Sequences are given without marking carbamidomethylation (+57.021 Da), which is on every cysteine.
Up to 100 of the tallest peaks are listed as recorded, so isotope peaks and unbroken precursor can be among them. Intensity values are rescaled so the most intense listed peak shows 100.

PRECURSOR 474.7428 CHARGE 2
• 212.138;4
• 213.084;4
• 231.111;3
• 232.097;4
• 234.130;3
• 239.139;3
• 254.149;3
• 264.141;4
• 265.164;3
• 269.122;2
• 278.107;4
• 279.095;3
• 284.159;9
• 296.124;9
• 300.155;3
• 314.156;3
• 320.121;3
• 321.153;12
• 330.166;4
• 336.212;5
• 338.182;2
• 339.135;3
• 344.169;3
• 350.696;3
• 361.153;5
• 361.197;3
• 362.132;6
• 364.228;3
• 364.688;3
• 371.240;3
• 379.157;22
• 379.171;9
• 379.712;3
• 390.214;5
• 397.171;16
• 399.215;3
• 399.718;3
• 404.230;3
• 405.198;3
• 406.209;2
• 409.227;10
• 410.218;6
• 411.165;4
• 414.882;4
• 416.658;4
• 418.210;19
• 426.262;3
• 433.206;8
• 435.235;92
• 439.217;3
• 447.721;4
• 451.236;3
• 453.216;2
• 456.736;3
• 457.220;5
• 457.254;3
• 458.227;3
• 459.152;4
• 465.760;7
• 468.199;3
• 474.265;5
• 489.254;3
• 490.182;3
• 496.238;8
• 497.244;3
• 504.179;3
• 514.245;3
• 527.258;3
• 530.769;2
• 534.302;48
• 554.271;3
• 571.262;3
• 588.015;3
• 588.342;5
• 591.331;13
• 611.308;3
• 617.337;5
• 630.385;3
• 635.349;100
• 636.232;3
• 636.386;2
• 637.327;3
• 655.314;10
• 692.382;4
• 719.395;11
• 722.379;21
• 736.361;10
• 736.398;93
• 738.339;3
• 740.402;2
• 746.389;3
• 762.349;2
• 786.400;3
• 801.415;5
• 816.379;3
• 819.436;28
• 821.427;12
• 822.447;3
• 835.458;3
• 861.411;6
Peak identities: 338.182 y2 +YR, 435.235 y3 +P, 534.302 y4 +V, 635.349 y5 +T, 736.398 y6 +T, 213.084 b2 +DP, 514.245 b5 +TTV, 611.308 b6 +P, 321.153 y2-NH3, 418.210 y3-NH3, 617.337 y5-H2O, 296.124 b3-H2O, 397.171 b4-H2O, 496.238 b5-H2O, 300.155 int(PTT), 497.244 b5-H2O isotope
Top hit: DPTTVPYR
Probability correct: 99%
Could also be: none found
Molecular formula: C42H65N11O14
Mass error: -0.2 ppm
Backbone bonds with an ion: 5 of 7
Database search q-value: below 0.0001
Measured neutral mass: 947.471 Da
Order taken from the database: D1-P2, Y7-R8

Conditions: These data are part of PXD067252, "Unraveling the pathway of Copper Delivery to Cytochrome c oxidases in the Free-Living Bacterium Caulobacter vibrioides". Biological source: Caulobacter vibrioides NA1000. Recorded for this sample: strain: NA1000; material: whole cells. Enzyme: trypsin. Instrument = timsTOF Pro.